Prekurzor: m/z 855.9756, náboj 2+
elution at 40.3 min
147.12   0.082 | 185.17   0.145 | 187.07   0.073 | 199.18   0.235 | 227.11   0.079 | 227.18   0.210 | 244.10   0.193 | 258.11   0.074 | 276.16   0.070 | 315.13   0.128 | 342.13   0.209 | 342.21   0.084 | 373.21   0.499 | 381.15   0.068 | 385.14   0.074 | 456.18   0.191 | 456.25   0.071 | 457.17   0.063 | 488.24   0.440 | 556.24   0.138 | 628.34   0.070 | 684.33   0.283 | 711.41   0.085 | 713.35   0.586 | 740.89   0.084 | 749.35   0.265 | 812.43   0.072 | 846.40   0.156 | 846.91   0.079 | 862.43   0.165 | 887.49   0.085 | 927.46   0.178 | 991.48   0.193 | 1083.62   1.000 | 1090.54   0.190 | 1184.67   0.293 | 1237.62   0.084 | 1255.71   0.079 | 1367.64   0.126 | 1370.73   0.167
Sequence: LVQDATPVSNSLLPEK
Posterior probability: 99%
Also possible: none found
Modifications: none; Monoisotopic mass: 1709.9200 Da; Intensity explained: 38%; Backbone bonds with an ion: 8 of 15; Protein's organism: Homo sapiens; Observed mass: 1709.937 Da; Order taken from the database: L1-Q3, P7-V8, S9-L13
Fragment matches: 147.12 = y1, 185.17 = a2, 276.16 = y2, 315.13 = internal QDA, 373.21 = y3, 456.25 = b4, 628.34 = b6, 740.89 = y14-H2O++, 887.49 = y8, 1083.62 = y10, 1184.67 = y11, 1255.71 = y12, 1370.73 = y13

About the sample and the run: Organism: Homo sapiens. Fragmented using HCD.